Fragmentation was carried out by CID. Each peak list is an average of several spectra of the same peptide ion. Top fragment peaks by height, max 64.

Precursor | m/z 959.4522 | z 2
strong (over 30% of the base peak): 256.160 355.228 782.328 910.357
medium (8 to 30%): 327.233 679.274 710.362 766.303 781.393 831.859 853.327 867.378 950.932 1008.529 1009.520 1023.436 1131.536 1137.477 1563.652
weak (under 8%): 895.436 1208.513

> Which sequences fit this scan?
1. AIAVPEEANLGSSSGNNC(cam)K: 99%

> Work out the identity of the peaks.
[(679.274, "y6"), (766.303, "y7"), (853.327, "y8"), (910.357, "y9"), (1023.436, "y10"), (1137.477, "y11"), (1208.513, "y12"), (1563.652, "y15"), (782.328, "y15²⁺"), (831.859, "y16²⁺"), (867.378, "y17²⁺"), (256.160, "b3"), (355.228, "b4"), (710.362, "b7"), (781.393, "b8"), (895.436, "b9"), (1008.529, "b10"), (327.233, "a4"), (950.932, "prec-NH3²⁺"), (1009.520, "b10 isotope")]

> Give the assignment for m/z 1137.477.
The ion y11 gives the peak at m/z 1137.477; it corresponds to the last 11 residues (NLGSSSGNNCK), charge 1+.

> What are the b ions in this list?
b3, b4, b7, b8, b9 and b10.

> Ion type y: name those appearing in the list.
y6, y7, y8, y9, y10, y11, y12, y15, y16 and y17.